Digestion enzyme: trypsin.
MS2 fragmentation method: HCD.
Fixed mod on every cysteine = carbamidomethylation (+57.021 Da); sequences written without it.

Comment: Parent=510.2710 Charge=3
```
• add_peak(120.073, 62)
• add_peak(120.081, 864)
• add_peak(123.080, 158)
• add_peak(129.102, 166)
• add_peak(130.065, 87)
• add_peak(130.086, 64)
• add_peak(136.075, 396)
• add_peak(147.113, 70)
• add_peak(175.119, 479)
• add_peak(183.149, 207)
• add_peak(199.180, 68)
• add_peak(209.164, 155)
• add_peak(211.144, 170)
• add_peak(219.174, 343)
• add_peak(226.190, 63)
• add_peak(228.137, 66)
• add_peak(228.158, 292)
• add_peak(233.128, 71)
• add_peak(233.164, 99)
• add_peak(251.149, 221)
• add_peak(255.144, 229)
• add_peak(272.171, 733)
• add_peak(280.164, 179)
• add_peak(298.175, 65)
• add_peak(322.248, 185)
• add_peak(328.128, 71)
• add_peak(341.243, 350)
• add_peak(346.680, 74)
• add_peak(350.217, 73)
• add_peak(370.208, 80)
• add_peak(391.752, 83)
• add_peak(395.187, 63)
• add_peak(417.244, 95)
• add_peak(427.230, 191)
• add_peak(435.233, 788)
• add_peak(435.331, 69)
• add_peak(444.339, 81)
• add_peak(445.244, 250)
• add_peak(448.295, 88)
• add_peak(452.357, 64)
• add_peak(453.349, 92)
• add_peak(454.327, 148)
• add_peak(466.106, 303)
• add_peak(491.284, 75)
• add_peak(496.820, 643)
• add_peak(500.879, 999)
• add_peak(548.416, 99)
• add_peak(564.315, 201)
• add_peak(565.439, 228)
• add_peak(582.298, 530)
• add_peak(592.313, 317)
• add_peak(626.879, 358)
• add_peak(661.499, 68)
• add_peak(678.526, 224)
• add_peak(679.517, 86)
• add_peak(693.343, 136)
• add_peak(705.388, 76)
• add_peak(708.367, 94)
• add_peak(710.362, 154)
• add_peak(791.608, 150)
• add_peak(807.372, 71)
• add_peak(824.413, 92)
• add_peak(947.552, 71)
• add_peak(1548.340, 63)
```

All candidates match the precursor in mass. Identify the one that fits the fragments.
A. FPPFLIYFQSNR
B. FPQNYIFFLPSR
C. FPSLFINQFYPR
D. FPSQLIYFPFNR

Answer: C
Matched b and y fragment ions: 1 for A, 1 for B, 9 for C and 1 for D.

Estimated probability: 90%
Matched peaks:
120.081 → immonium F
435.233 → y3
272.171 → y2
582.298 → y4
175.119 → y1
136.075 → immonium Y
592.313 → b5
445.244 → b4
255.144 → y2-17
564.315 → a5
427.230 → b4-18
280.164 → internal-PSL-18
710.362 → y5
693.343 → y5-17
824.413 → y6
705.388 → b6
807.372 → y6-17
298.175 → internal-PSL